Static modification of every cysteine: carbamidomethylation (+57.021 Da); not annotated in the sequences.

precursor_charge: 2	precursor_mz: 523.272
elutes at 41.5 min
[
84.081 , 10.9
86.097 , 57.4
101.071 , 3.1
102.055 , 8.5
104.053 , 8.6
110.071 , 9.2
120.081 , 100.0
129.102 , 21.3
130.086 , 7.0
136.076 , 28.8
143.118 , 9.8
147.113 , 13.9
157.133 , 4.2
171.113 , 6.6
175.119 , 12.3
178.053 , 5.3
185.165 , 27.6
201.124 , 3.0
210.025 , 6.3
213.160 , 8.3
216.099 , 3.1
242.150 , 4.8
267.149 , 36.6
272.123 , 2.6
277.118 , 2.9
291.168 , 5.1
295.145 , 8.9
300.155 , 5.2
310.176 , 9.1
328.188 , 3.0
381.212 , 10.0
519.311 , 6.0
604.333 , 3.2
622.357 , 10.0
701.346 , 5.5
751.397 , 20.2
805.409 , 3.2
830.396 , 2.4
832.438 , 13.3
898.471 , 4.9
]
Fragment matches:
- y_1, 147.11
- y_2, 310.18
- y_3, 381.21
- y_6, 622.36
- y_7, 751.40
- y_8, 898.47
- b_2, 295.15
- y_1-H2O, 129.10
- y_1-NH3, 130.09
- a_2, 267.15
- internal AV-CO, 143.12
- internal AV, 171.11
- internal AAV, 242.15
- internal EAA, 272.12
- internal FE, 277.12
- imm(K-NH3), 84.08
- imm(E), 102.06
- imm(F), 120.08
- imm(Y), 136.08
Peptide: FFEAAVAYK (almost certain, 99%)
Modifications: none
Calculated mass: 1044.5280 Da
Backbone bonds with an ion: 6 of 8
Measured neutral mass: 1044.529 Da
Residues the ladder does not order: A4-V6

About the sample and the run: The proteins underwent trypsin digestion. Mass spectrometer used: Q Exactive HF.